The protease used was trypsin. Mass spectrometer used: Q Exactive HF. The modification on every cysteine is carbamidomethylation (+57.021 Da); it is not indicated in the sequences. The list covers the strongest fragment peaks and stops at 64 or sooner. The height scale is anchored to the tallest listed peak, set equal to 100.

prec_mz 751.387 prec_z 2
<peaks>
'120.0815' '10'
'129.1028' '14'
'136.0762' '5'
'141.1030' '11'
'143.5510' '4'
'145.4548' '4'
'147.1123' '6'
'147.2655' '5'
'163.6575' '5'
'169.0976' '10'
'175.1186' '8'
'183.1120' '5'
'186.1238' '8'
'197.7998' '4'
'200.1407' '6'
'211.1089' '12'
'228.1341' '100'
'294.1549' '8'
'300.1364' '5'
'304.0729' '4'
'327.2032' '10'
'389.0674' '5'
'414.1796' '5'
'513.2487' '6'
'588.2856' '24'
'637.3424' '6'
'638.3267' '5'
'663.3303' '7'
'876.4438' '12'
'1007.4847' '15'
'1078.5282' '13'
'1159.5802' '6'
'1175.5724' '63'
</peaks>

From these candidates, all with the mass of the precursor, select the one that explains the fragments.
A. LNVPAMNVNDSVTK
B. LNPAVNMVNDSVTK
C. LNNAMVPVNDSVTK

LNVPAMNVNDSVTK (A).

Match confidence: very high
Peak assignments:
  129.1028 y(1)-H2O
  141.1030 internal PA-CO
  147.1123 y(1)
  169.0976 internal PA
  200.1407 a(2)
  211.1089 b(2)-NH3
  228.1341 b(2)
  300.1364 internal PAM
  327.2032 b(3)
  414.1796 internal PAMN
  513.2487 internal PAMNV
  588.2856 y(11)++
  663.3303 y(6)
  876.4438 y(8)
  1007.4847 y(9)
  1078.5282 y(10)
  1175.5724 y(11)